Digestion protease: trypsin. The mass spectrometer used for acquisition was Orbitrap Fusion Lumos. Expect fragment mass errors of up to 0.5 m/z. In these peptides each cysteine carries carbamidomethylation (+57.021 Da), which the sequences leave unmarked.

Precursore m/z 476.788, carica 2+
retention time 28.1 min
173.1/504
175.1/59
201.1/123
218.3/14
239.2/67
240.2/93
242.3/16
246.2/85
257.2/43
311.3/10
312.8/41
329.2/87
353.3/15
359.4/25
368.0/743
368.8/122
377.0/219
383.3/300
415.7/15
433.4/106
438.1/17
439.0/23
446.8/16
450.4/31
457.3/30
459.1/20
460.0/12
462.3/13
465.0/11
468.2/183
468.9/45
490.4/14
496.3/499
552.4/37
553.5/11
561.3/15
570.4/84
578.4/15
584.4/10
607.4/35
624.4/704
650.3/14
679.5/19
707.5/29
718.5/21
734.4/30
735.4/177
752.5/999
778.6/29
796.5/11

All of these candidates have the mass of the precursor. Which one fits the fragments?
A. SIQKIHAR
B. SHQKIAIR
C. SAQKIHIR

Which one? A, SIQKIHAR. b and y ions with a match: 15 for A, 5 for B and 4 for C.

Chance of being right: 0.99
Assigned peaks: y1 = 175.1; y2 = 246.2; y3 = 383.3; y4 = 496.3; y5 = 624.4; y5^2+ = 312.8; y6 = 752.5; y6^2+ = 377.0; y7^2+ = 433.4; b2 = 201.1; b3 = 329.2; b4 = 457.3; b5 = 570.4; b6 = 707.5; b7 = 778.6; y5-NH3 = 607.4; y6-H2O = 734.4; y6-NH3 = 735.4; b5-H2O = 552.4; a2 = 173.1